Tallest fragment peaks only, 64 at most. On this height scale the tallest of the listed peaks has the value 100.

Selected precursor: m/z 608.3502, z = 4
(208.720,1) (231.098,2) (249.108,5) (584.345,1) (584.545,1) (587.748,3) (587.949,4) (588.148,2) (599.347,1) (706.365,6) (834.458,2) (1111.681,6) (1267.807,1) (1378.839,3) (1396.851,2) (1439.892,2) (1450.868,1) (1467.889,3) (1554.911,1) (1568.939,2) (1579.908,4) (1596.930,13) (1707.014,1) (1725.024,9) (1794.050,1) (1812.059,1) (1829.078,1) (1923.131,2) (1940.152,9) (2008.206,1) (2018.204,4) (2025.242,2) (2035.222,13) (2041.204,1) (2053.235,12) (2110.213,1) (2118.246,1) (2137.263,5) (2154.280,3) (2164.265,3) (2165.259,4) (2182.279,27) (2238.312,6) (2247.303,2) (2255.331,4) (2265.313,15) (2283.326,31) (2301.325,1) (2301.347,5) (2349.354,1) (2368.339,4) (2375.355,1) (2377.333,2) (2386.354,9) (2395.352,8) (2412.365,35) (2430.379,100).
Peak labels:
231.10	y2-H2O
249.11	y2
706.37	y6
834.46	y7
1111.68	b9
1378.84	b12-H2O
1396.85	b12
1439.89	a13
1450.87	b13-NH3
1467.89	b13
1568.94	a14
1579.91	b14-NH3
1596.93	b14
1707.01	b15-H2O
1725.02	b15
1794.05	b16-H2O
1812.06	b16
1923.13	b17-NH3
1940.15	b17
2025.24	a18
2035.22	b18-H2O
2053.24	b18
2154.28	a19
2164.27	b19-H2O
2165.26	b19-NH3
2182.28	b19
2255.33	a20
2265.31	b20-H2O
2283.33	b20
2430.38	p
Proposed sequence: KATRKRVRDALTAEKSKIETE
Confidence: 0.99
Chemical formula: C102H184N34O34 | Monoisotopic mass: 2429.3714 Da | Precursor error: +0.1 ppm | Intensity explained: 73% | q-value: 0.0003 | Protein: Calcyclin-binding protein (CACYBP, Q9HB71) | Location: 19-39 | Neutral mass: 2429.372 Da | Stretches of unproven order: K1-D9, A10-T12

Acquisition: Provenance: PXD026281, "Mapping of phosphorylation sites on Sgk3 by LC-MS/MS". Material from Homo sapiens was analysed. Experimental condition: strain: HEK 293T cells (expression host); material: purified recombinant Sgk3 protein; extract: GluC digest. Enzymatic digestion was performed using Glu-C. These spectra were measured on Q Exactive. Fragment m/z values are singly charged equivalents where a charge could be assigned, and as recorded otherwise.